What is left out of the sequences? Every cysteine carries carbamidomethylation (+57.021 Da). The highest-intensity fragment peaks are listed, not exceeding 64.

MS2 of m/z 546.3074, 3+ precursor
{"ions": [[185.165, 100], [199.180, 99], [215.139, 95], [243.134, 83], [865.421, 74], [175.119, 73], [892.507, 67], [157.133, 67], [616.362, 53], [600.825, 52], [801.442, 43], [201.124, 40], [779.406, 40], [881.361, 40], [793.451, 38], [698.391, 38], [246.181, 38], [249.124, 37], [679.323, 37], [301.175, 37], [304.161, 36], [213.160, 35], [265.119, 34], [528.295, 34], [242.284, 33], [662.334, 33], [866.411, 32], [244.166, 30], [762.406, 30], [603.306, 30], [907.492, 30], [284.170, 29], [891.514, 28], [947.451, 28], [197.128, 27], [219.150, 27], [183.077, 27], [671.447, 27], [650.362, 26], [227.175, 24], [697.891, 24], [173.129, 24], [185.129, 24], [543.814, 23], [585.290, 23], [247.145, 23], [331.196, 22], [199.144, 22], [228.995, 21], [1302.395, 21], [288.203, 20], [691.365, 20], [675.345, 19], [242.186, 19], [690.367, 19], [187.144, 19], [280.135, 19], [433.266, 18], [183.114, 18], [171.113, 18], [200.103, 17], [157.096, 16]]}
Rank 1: IEYPVKNPADLLHK
Estimated probability: 0.90
Formula: C76H121N19O21
Theoretical neutral mass: 1635.8984 Da
Error: +1.2 ppm
Matched intensity: 19%
Cleavages seen: 6 of 13
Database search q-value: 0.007
From protein: Bacterio-opsin activator (aq_2056, O67839)
Location: 187-200
Measured neutral mass: 1635.900 Da
Order not shown by the fragments: P4-K6, P8-L12, H13-K14
Fragment assignments: y2 at 284.170; y7 at 793.451; y8 at 907.492; y11++ at 616.362; y12++ at 697.891; y13++ at 762.406; b2 at 243.134; a2 at 215.139; y12++ 13C at 698.391

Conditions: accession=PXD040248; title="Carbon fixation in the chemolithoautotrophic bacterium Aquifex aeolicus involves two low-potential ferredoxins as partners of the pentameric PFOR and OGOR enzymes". The sample is from Aquifex aeolicus. Experimental condition: strain: VF5; material: cells; medium: SME mineral medium with thiosulfate under H2/CO2; time: late exponential phase; extract: total protein extract (5% SDS), S-Trap digestion. The protein sample was treated with trypsin for digestion. Precursors were fragmented using HCD; instrument: Q Exactive.